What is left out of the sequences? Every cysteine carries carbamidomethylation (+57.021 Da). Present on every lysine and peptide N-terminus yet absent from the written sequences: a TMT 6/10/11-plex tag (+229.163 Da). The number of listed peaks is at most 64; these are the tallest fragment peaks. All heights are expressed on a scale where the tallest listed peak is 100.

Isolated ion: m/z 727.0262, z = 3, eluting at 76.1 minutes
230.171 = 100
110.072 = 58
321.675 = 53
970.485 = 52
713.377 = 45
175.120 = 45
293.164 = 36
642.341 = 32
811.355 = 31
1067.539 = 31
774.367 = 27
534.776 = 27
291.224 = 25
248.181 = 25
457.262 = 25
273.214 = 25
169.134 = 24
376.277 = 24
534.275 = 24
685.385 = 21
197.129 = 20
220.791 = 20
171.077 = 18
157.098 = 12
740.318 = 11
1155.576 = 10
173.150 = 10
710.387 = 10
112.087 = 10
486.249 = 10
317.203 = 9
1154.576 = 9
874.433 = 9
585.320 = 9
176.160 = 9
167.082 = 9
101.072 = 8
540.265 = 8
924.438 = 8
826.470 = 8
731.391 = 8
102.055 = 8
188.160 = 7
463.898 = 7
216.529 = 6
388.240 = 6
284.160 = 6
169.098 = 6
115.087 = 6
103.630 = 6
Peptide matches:
1) SAS[+79.9663]QGALTSPPVSFNNHR (prob. 99%)
Calculated mass: 2178.0422 Da; Intensity explained: 64%; Bonds covered: 11 of 17; Protein match: Rho GTPase-activating protein 21 (Arhgap21, Q6DFV3); Organism: Mus musculus; Stretches of unproven order: S3-G5, P11-V12, S13-F14, N15-H17
Peak assignments: 175.120 is y1, 540.265 is y4, 774.367 is y6, 970.485 is y8, 1067.539 is y9, 534.275 is y9^2+, 1154.576 is y10, 317.203 is b1, 388.240 is b2, 740.318 is b5, 811.355 is b6, 924.438 is b7, 457.262 is b3-H3PO4, 585.320 is b4-H3PO4, 642.341 is b5-H3PO4, 713.377 is b6-H3PO4, 826.470 is b7-H3PO4, 169.134 is int(PV-CO), 197.129 is int(PV), 284.160 is int(PVS), 101.072 is immonium Q, 110.072 is immonium H, 112.087 is immonium R-NH3, 230.171 is intact tag, 534.776 is y9^2+ iso1, 1155.576 is y10 iso1

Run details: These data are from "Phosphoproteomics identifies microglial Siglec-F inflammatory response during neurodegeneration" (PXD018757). Sample organism: Mus musculus. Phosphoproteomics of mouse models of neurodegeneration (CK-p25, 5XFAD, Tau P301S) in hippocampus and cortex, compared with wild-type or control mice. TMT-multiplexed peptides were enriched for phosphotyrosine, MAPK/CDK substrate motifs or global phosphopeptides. The digesting enzyme was trypsin. MS2 fragmentation method: HCD.